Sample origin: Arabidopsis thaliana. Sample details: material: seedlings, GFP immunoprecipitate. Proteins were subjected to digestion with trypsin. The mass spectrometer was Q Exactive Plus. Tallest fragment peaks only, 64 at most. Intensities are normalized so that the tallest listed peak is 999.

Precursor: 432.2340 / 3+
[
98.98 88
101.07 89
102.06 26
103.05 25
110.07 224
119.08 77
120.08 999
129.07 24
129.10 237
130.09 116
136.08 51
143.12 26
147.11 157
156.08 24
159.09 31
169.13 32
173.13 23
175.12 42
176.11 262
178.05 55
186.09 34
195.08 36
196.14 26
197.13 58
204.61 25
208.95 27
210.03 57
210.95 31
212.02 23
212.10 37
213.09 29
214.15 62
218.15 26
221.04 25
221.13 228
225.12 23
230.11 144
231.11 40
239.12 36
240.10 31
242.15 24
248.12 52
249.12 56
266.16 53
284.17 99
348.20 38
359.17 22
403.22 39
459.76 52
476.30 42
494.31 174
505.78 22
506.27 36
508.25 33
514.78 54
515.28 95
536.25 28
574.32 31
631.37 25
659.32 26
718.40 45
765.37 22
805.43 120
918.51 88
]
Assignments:
101.07,imm Q
110.07,imm H
120.08,imm F
129.10,y1-H2O
130.09,y1-NH3
147.11,y1
212.10,internal TQ-H2O
214.15,internal QL-CO
221.13,a2
230.11,internal TQ
231.11,b2-H2O
242.15,internal QL
249.12,b2
266.16,y2-H2O
284.17,y2
348.20,internal HPL
359.17,b3-H2O
403.22,y7++
459.76,y8++
476.30,y4-H2O
494.31,y4
514.78,y9-H2O++
515.28,y9-NH3++
574.32,y10++
631.37,y5
718.40,y6
805.43,y7
918.51,y8
Rank 1: FTQLSSHPLHK
Posterior probability: 99%
Close rivals: none
Modifications: none
Molecular formula: C59H91N17O16
Precursor error: -2.2 ppm
Share of listed intensity explained: 69%
Bonds covered: 9 of 10